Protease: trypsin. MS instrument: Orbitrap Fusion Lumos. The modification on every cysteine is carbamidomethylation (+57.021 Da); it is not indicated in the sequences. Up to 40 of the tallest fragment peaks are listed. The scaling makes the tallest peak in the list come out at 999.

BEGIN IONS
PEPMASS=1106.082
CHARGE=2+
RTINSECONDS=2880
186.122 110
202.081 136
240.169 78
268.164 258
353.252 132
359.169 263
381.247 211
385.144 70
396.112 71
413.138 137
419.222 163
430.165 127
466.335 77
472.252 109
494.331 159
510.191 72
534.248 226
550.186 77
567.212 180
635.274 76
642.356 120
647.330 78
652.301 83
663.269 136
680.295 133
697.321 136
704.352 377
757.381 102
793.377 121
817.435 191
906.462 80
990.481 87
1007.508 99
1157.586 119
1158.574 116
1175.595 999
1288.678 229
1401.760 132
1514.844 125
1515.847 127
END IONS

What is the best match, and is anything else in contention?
{"SNNNPGILLLPAW[Trp->Kynurenin]LGIDNASK": "highly likely, 85%", "none of these": "less likely, 15%"}

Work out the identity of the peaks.
1175.595 -> y11, 704.352 -> y7, 359.169 -> internal PAW[Trp->Kynurenin], 268.164 -> internal PGI, 1288.678 -> y12, 534.248 -> y5, 381.247 -> internal PGIL, 817.435 -> y8, 567.212 -> b6-NH3, 419.222 -> y4, 494.331 -> internal PGILL, 413.138 -> b4-NH3, 202.081 -> b2, 697.321 -> b7, 680.295 -> b7-NH3, 1401.760 -> y13, 430.165 -> b4, 1515.847 -> y14 isotope, 1514.844 -> y14, 793.377 -> b8-NH3, 642.356 -> internal PAW[Trp->Kynurenin]LGI, 1157.586 -> y11-H2O, 1158.574 -> y11-NH3, 472.252 -> internal LPAW[Trp->Kynurenin], 1007.508 -> y9, 990.481 -> y9-NH3, 906.462 -> b9-NH3, 647.330 -> y6, 510.191 -> b5-NH3

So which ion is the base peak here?
At m/z 1175.595 the ion is y11, which denotes the last 11 residues (PAWLGIDNASK), charge 1+.

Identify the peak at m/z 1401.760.
The annotation at m/z 1401.760 is y13, which stands for the last 13 residues (LLPAWLGIDNASK), charge 1+.

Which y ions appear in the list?
y4, y5, y6, y7, y8, y9, y11, y12, y13 and y14.